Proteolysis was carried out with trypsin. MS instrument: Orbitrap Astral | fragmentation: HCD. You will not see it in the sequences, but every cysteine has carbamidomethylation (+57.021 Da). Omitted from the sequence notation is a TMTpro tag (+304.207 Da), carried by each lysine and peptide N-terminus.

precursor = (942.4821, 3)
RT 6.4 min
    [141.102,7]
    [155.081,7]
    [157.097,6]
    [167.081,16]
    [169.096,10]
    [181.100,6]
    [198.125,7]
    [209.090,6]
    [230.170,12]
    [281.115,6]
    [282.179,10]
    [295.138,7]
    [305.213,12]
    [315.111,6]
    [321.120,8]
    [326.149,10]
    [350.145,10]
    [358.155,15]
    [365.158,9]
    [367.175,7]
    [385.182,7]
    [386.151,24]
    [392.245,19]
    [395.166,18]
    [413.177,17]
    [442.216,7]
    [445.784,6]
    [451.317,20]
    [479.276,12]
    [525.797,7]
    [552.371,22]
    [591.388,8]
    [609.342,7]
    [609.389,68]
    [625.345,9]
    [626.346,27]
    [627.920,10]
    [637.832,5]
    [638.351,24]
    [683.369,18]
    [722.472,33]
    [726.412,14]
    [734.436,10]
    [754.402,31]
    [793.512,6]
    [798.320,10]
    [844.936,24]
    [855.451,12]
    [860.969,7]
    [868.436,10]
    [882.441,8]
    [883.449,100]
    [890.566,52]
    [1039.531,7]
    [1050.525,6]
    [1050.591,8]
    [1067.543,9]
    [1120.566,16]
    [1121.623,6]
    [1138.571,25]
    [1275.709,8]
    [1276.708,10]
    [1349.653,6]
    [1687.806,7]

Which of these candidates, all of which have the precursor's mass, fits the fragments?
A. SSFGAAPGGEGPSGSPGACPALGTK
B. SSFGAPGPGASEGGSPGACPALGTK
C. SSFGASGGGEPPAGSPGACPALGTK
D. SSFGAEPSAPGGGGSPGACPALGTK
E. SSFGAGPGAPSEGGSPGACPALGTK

D
Ion types: b and y; matched: 17 for A, 19 for B, 17 for C, 21 for D and 18 for E.

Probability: 0.99
Assignments:
int AP-CO: 141.10
int PG: 155.08
int AP: 169.10
int PAL: 282.18
cleaved tag: 305.21
int PGAC: 386.15
b(1): 392.25
int PGGGGS: 413.18
y(6)²⁺: 445.78
y(1): 451.32
b(2): 479.28
y(7)²⁺: 525.80
y(2): 552.37
y(3)-H2O: 591.39
y(3): 609.39
b(3): 626.35
y(10)²⁺: 638.35
b(4): 683.37
y(4): 722.47
a(5): 726.41
b(5): 754.40
y(5): 793.51
a(6): 855.45
b(6): 883.45
y(6): 890.57
a(8): 1039.53
y(7): 1050.59
b(8): 1067.54
b(9)-H2O: 1120.57
y(8): 1121.62
b(9): 1138.57
y(10): 1275.71
y(10) isotope: 1276.71
b(12): 1349.65